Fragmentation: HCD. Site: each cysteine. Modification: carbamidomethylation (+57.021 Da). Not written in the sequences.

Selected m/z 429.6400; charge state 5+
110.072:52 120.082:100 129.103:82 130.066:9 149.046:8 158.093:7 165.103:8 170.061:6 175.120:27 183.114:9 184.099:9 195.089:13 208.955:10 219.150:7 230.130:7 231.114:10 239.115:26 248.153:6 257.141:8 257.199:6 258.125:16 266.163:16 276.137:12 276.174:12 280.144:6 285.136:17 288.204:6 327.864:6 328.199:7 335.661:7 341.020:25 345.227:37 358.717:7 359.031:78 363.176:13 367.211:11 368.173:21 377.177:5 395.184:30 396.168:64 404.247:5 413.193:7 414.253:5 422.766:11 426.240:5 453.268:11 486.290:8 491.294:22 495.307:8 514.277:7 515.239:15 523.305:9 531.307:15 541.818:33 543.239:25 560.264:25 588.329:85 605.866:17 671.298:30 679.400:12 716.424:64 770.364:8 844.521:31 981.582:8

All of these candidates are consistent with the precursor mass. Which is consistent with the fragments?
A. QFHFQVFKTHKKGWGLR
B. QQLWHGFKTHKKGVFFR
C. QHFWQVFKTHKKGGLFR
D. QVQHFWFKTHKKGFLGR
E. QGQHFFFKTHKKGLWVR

Choice A (QFHFQVFKTHKKGWGLR). Tally of matched b and y ions: 21 for A, 1 for B, 2 for C, 2 for D and 1 for E.

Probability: 0.99
What each peak is: 110.072: Imm-H; 120.082: Imm-F; 158.093: y1-17; 175.120: y1; 239.115: internal TH; 257.141: internal FH-28; 257.199: internal KK; 258.125: b2-18; 266.163: internal HK; 276.137: b2; 276.174: internal FK; 285.136: internal FH; 288.204: y2; 327.864: y8(3+); 328.199: y3-17; 335.661: b5-18(2+); 345.227: y3; 358.717: y6(2+); 367.211: internal KTH; 395.184: b3-18; 396.168: b3-17; 404.247: y10(3+); 413.193: b3; 414.253: y7-17(2+); 422.766: y7(2+); 426.240: parent-17(5+); 453.268: y11(3+); 486.290: y12(3+); 491.294: y8(2+); 495.307: internal KTHK; 514.277: y4-17; 531.307: y4; 541.818: y9(2+); 543.239: b4-17; 560.264: b4; 588.329: y5; 605.866: y10(2+); 671.298: b5-17; 679.400: y11(2+); 716.424: y6; 770.364: b6-17; 844.521: y7; 981.582: y8